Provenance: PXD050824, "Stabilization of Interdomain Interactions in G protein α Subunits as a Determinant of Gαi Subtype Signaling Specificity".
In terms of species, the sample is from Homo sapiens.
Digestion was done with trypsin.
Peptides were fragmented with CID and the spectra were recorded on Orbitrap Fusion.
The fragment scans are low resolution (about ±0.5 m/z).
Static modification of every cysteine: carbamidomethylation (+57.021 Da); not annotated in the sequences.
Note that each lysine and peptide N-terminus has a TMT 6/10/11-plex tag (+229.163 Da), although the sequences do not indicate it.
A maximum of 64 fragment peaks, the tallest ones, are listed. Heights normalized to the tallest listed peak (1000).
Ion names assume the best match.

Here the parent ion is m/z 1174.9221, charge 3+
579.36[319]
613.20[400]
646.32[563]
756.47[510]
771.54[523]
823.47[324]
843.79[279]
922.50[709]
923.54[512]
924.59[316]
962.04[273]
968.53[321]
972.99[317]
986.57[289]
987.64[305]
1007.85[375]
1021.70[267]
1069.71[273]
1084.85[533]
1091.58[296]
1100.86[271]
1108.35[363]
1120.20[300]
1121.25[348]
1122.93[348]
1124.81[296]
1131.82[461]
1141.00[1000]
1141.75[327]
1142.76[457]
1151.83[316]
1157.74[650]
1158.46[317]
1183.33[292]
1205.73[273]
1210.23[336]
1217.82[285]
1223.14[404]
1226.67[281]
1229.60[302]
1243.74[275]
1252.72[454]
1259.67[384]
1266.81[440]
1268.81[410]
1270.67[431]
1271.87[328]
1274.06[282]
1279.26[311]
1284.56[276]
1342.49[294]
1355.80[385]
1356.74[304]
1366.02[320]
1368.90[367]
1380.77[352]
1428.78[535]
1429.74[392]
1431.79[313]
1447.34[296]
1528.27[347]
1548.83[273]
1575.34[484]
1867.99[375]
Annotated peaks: 756.47 is y5 | 986.57 is y7 | 1355.80 is y10 | 579.36 is b3 | 823.47 is b5 | 922.50 is b6 | 1069.71 is b7 | 1368.90 is b10 | 1084.85 is b17++ | 1141.00 is b18++ | 1183.33 is y19-H2O++ | 1447.34 is b24-H2O++ | 923.54 is b6 13C | 1356.74 is y10 13C
Potential peptides:
  YDAPFVFAEVNADVVDWIQQDDGSVHK 90%
Elemental formula: C155[13C]8H238N36[15N]2O49; Calculated monoisotopic mass: 3521.7509 Da; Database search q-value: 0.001; Source protein: Protein-glutamine gamma-glutamyltransferase 2 (TGM2, P21980); Protein positions: 388-414; Protein's organism: Homo sapiens